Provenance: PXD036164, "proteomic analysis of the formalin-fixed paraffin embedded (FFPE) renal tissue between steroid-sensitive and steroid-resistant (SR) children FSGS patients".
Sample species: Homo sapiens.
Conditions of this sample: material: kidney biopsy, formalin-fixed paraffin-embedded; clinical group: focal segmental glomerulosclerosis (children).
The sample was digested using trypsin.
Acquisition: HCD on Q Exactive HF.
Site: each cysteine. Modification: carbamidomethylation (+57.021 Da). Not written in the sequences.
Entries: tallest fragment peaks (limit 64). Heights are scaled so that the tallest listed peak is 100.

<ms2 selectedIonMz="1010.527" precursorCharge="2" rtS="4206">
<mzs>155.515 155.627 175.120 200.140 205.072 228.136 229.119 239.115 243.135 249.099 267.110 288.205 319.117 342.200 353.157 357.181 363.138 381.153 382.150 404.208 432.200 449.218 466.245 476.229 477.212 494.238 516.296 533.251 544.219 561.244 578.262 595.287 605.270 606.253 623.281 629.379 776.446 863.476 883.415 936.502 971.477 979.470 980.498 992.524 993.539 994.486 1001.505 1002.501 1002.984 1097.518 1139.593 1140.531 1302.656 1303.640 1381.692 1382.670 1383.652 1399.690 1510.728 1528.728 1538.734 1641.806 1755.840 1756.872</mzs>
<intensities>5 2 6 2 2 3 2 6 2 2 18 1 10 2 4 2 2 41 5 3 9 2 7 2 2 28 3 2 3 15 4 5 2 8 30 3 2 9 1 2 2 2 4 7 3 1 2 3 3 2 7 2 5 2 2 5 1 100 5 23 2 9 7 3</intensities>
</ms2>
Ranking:
#1 DLLEVTSGLISDDIINM(+15.99)R | 0.60
#2 anything else | 0.40
Neutral mass: 2019.039 Da
Ion assignments:
| m/z | ion |
|---|---|
| 175.120 | y1 |
| 229.119 | b2 |
| 342.200 | b3 |
| 979.470 | y8 |
| 1001.505 | precursor-H2O^2+ |